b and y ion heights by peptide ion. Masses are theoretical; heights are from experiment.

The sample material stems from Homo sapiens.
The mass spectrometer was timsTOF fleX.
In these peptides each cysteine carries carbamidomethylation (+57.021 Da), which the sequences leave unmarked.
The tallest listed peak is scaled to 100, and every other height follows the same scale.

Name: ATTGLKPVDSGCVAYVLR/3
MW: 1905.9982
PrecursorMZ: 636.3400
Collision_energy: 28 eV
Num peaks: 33
288.20 20 y2
360.72 23 y6 2+
387.27 16 y3
440.74 47 y7 2+
442.25 25 b9 2+
469.25 36 y8 2+
512.77 28 y9 2+
514.27 13 b11 2+
550.33 97 y4
570.28 27 y10 2+
572.34 20 b6
594.29 30 b12 2+
619.81 18 y11 2+
621.37 100 y5
643.82 20 b13 2+
668.34 13 y12 2+
679.34 26 b14 2+
720.44 49 y6
732.39 22 y13 2+
760.87 26 b15 2+
768.46 17 b8
810.41 30 b16 2+
817.44 25 y15 2+
867.96 43 y16 2+
880.47 9 y7
883.49 25 b9
918.49 13 y17 2+
937.49 14 y8
970.52 3 b10
1027.54 8 b11
1139.55 9 y10
1187.57 22 b12
1335.67 18 y12

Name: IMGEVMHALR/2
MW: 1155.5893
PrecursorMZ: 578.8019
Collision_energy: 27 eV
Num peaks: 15
288.20 26 y2
302.15 19 b3
359.24 10 y3
431.20 4 b4
496.30 18 y4
530.26 15 b5
627.34 46 y5
661.30 13 b6
726.41 31 y6
798.36 33 b7
855.45 32 y7
869.40 15 b8
912.47 100 y8
982.48 35 b9
1043.51 25 y9

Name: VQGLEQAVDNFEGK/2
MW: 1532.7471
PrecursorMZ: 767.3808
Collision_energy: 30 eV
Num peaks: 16
228.13 56 b2
398.24 9 b4
480.25 78 y4
527.28 65 b5
655.34 23 b6
709.32 71 y6
726.38 100 b7
808.38 78 y7
825.45 60 b8
879.42 66 y8
940.47 49 b9
1007.48 82 y9
1136.52 67 y10
1201.58 51 b11
1249.61 81 y11
1306.63 42 y12

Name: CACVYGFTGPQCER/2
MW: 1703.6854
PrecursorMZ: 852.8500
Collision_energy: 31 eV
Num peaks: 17
304.16 100 y2
392.11 48 b3
491.17 40 b4
592.25 36 y4
654.24 43 b5
689.30 62 y5
711.26 55 b6
746.33 66 y6
847.37 89 y7
858.33 21 b7
959.38 84 b8
994.44 46 y8
1016.40 11 b9
1051.46 46 y9
1214.53 10 y10
1241.51 13 b11
1313.59 97 y11

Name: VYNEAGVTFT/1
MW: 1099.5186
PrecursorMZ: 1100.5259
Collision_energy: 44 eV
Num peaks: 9
377.18 11 b3
577.26 34 b5
595.31 23 y6
634.28 10 b6
724.35 37 y7
733.35 100 b7
834.40 29 b8
838.39 56 y8
981.47 27 b9

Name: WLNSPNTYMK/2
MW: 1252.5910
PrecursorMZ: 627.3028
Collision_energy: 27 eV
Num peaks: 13
278.15 28 y2
300.17 75 b2
414.21 7 b3
441.22 53 y3
501.25 49 b4
542.26 57 y4
656.31 34 y5
753.36 56 y6
840.39 75 y7
954.43 100 y8
976.45 13 b8
1067.52 7 y9
1107.49 60 b9

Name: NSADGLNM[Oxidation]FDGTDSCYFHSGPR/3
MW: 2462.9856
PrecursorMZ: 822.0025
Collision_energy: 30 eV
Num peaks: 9
273.12 17 b3
388.15 45 b4
553.28 31 y5
823.34 47 y14 2+
896.86 45 y15 2+
953.88 68 y16 2+
1038.93 72 y18 2+
1096.44 100 y19 2+
1096.92 50 b20 2+

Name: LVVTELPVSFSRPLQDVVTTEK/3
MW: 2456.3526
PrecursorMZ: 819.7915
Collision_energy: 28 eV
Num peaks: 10
213.16 19 b2
413.28 68 b4
542.32 56 b5
643.36 63 y11 2+
655.40 75 b6
901.99 86 y16 2+
958.53 100 y17 2+
1073.57 69 y19 2+
1123.11 68 y20 2+
1129.61 64 y10